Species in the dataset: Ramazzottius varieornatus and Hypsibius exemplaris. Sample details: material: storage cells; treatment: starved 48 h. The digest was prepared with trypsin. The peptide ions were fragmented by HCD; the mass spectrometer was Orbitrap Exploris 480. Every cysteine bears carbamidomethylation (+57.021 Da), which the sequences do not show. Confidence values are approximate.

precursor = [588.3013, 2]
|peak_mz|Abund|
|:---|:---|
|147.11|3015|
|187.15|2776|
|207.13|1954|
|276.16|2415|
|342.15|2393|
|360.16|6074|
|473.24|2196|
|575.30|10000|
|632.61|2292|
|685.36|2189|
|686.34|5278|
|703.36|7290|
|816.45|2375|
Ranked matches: {"[-17.0265]-QFTLQGEIEK": "99%"}
Mods: cyclisation to pyroglutamate on the N-terminus
Elemental formula: C53H82N12O18
Calculated mass: 1174.5870 Da
Precursor mass error: +0.9 ppm
Share of listed intensity explained: 86%
Bonds covered: 5 of 9
Organism: Hypsibius exemplaris
Neutral mass: 1174.588 Da
Explained peaks:
| m/z | ion |
|---|---|
| 575.30 | y5+ |
| 703.36 | y6+ |
| 360.16 | b3+ |
| 686.34 | y6-NH3+ |
| 147.11 | y1+ |
| 276.16 | y2+ |
| 342.15 | b3-H2O+ |
| 816.45 | y7+ |
| 473.24 | b4+ |
| 685.36 | y6-H2O+ |